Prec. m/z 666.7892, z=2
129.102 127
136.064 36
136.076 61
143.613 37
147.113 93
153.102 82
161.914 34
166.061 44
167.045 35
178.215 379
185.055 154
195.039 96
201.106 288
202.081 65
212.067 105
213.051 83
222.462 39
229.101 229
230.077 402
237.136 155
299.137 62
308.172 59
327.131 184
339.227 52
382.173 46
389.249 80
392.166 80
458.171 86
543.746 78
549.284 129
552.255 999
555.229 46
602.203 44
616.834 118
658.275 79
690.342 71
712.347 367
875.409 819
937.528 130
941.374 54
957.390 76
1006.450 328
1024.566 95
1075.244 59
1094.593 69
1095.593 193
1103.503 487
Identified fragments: 147.11 is y1 +K | 389.25 is y3 +NK | 549.28 is y4 +C(+57.02) | 712.35 is y5 +Y | 875.41 is y6 +Y | 1006.45 is y7 +M | 1103.50 is y8 +P | 552.26 is y8++ | 230.08 is b2 +DN | 327.13 is b3 +P | 458.17 is b4 +M | 129.10 is y1-H2O | 543.75 is y8-NH3++ | 212.07 is b2-H2O | 213.05 is b2-NH3 | 202.08 is a2 | 299.14 is a3 | 658.28 is p-NH3++ | 201.11 is internal PM-CO | 229.10 is internal PM | 392.17 is internal PMY | 555.23 is internal PMYY | 136.08 is immonium Y
Best hit: DNPMYYC(+57.02)NKK
Confidence: almost certain, 99%
Modified residues: carbamidomethylation on C7
Chemical formula: C57H85N15O18S2
Error: +0.0 ppm
Explained intensity: 71%
Backbone bonds with an ion: 7 of 9

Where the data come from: Sample source (organism): Macaca mulatta. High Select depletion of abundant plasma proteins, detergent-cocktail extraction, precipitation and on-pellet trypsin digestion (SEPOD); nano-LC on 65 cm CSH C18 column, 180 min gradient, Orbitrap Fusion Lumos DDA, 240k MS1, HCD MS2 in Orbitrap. Conditions of this sample: material: depleted plasma; health: cortical injury of primary motor cortex; time: 14 days after injury (before second infusion). The digestion used trypsin. The spectra come from Orbitrap Fusion Lumos, and fragmentation was by HCD.